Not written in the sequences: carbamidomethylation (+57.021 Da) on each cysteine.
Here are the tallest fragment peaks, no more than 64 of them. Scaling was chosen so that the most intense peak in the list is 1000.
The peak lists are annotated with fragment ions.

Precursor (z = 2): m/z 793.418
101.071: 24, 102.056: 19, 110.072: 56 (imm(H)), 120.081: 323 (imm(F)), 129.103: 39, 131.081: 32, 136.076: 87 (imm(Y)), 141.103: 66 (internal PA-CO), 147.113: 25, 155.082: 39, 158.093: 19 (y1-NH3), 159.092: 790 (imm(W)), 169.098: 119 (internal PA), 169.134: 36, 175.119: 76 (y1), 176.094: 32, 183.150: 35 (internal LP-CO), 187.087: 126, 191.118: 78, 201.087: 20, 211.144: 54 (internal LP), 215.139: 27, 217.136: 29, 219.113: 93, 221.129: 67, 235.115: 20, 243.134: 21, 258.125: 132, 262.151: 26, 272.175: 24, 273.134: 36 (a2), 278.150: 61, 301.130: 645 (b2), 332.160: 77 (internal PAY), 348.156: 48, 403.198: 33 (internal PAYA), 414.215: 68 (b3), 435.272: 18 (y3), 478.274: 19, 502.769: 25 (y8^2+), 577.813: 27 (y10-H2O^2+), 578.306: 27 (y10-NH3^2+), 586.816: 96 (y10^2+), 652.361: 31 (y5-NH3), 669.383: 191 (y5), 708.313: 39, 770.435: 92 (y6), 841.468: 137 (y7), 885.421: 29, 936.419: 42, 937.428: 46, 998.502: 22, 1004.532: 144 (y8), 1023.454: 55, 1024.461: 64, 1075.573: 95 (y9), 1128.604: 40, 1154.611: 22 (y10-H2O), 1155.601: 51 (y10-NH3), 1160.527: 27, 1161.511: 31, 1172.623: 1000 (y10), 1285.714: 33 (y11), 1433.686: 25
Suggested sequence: (carb)-AWLPAYATPHFIR
P(correct): 99%
Runners-up: nothing close
Calculated mass: 1584.8201 Da
From protein: Long-chain fatty acid transport protein 5 (SLC27A5, Q9Y2P5)
Position in protein: 618-630
Organism: Homo sapiens
Neutral mass: 1584.821 Da
Residues whose order the peaks leave open: A1-W2, P9-H10, F11-I12

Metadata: Sample species: Homo sapiens. Recorded for this sample: material: liver tissue; method: LC-MS/MS, Q Exactive HF. The protein sample was treated with trypsin for digestion. Spectra were acquired by HCD fragmentation.